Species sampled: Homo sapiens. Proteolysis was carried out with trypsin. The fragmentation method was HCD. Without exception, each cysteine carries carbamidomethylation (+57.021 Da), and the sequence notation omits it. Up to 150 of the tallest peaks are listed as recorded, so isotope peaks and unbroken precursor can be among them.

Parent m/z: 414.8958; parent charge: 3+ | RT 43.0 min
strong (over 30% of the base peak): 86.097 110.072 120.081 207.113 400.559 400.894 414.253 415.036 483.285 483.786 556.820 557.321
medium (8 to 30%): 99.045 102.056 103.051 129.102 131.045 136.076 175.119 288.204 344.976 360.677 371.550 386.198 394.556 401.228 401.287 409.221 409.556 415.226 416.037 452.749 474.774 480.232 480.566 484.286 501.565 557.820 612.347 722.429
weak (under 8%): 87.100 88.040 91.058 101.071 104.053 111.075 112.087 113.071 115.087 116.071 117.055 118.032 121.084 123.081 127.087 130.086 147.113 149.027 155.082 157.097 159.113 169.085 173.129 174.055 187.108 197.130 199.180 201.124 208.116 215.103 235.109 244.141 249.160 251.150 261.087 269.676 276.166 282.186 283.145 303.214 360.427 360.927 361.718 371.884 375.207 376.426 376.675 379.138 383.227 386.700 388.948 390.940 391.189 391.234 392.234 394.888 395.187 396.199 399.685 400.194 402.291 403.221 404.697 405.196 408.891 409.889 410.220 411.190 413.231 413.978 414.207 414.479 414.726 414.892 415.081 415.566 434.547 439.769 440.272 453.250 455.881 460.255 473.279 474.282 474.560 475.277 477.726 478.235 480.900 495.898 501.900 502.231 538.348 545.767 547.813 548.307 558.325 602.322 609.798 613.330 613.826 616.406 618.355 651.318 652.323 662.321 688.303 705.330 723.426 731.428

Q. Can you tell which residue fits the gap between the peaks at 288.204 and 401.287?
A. A residue mass of 113.084, that of leucine or isoleucine (L/I), matches the observed gap of 113.083.

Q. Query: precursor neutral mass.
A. With 1.00728 as the proton mass, (m/z − 1.00728) × 3 = 1241.666 Da.

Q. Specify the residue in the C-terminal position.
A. Arginine [R].

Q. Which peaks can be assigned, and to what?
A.
175.119,y(1) +R
288.204,y(2) +L
401.287,y(3) +L
538.348,y(4) +H
269.676,y(4)^2
722.429,y(6) +PS
361.718,y(6)^2
439.769,y(7)^2 +R
483.285,y(8)^2 +S
556.820,y(9)^2 +F
371.550,y(9)^3
131.045,b(1) +[Carbamyl]-S
705.330,b(6)
474.282,y(8)-H2O^2
474.774,y(8)-NH3^2
547.813,y(9)-H2O^2
548.307,y(9)-NH3^2
688.303,b(6)-NH3
103.051,a(1)
408.891,parent-H2O^3
409.221,parent-NH3^3
414.892,parent^3
207.113,internal FS-CO
235.109,internal FS
244.141,internal SR
251.150,internal HL
86.097,imm(L/I)
110.072,imm(H)
112.087,imm(R-NH3)
120.081,imm(F)
87.100,imm(L/I) isotope
104.053,a(1) isotope
111.075,imm(H) isotope
121.084,imm(F) isotope
208.116,internal FS-CO isotope
371.884,y(9)^3 isotope
402.291,y(3) isotope
409.556,parent-NH3^3 isotope
409.889,parent-NH3^3 2nd isotope
410.220,parent-NH3^3 3rd isotope
440.272,y(7)^2 isotope
475.277,y(8)-NH3^2 isotope
483.786,y(8)^2 isotope
484.286,y(8)^2 2nd isotope
557.321,y(9)^2 isotope
557.820,y(9)^2 2nd isotope
558.325,y(9)^2 3rd isotope
723.426,y(6) isotope

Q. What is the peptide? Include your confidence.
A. [Carbamyl]-SFSRPSHLLR [very strong]